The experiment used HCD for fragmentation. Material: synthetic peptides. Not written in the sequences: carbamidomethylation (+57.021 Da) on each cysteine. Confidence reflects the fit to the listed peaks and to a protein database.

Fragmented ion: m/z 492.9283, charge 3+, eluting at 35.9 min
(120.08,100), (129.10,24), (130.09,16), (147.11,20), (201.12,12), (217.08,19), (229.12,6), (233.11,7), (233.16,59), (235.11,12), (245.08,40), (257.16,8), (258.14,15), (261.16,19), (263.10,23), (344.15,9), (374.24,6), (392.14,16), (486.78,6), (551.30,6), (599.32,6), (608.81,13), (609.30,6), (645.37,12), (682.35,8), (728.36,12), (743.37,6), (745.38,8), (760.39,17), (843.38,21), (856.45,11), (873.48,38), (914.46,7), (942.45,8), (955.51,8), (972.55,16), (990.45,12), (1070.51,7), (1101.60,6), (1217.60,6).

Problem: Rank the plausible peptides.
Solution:
1. LFDEVLDRDVQK (very strong, 99%)

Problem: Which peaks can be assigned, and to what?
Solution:
- Imm-F, 120.08
- y1-H2O, 129.10
- y1-NH3, 130.09
- y1, 147.11
- internal EV-CO, 201.12
- internal DE-CO, 217.08
- internal EV, 229.12
- a2, 233.16
- internal FD-CO, 235.11
- internal DE, 245.08
- y2-H2O, 257.16
- y2-NH3, 258.14
- b2, 261.16
- internal FD, 263.10
- internal DEV, 344.15
- y3, 374.24
- internal FDE, 392.14
- y8^2, 486.78
- y9^2, 551.30
- y10^2, 608.81
- y5, 645.37
- y11^2, 682.35
- y6-NH3, 743.37
- y6, 760.39
- y7-NH3, 856.45
- y7, 873.48
- y8, 972.55
- y9, 1101.60

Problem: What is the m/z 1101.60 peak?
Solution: mz=1101.60; ion=y9; description=the last 9 residues (EVLDRDVQK), charge 1+

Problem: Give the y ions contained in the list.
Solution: y1, y3, y5, y6, y7, y8, y9, y10 and y11.

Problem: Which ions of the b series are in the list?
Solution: b2.

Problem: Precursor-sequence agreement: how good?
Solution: The calculated m/z comes out at 492.9279, for an error of +0.7 ppm.